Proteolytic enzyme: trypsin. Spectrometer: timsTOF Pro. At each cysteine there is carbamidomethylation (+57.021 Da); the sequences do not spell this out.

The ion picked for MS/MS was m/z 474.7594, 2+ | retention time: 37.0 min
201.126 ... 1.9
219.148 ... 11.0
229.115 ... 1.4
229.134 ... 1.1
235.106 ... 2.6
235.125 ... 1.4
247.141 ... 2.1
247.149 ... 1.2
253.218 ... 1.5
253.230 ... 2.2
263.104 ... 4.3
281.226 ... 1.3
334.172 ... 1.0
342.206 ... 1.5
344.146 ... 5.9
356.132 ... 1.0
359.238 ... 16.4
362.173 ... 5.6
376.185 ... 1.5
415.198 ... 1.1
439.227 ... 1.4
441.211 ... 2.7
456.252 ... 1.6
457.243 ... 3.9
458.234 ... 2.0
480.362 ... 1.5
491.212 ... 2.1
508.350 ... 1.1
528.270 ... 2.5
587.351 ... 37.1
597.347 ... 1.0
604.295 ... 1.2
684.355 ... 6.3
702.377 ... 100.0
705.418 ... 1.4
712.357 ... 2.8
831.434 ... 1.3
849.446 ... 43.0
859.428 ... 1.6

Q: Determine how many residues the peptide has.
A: 8 residues long.

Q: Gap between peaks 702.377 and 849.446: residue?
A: Difference 147.069, in line with phenylalanine (F) (residue mass 147.068).

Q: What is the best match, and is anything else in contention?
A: VFDIDLAR
ID confidence: very strong

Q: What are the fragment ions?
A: {"y6+": 702.377, "y7+": 849.446, "y5+": 587.351, "y3+": 359.238, "a2+": 219.148, "y6-H2O+": 684.355, "internal-DID": 344.146, "b3+": 362.173, "internal-FD": 263.104, "b4-H2O+": 457.243, "internal-FD-CO": 235.106, "b2+": 247.141, "internal-FDID": 491.212, "y4-H2O+": 456.252, "internal-FDI": 376.185, "y7-H2O+": 831.434, "b2-H2O+": 229.134, "a3+": 334.172}

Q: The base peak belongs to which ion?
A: m/z 702.377, ion y6+, the last 6 residues (DIDLAR), charge 1+.

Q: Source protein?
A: MviM-like NAD-dependent oxidoreductase (CCNA_02094, A0A0H3CB32), residues 34 to 41.

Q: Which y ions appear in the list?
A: y3, y5, y6 and y7.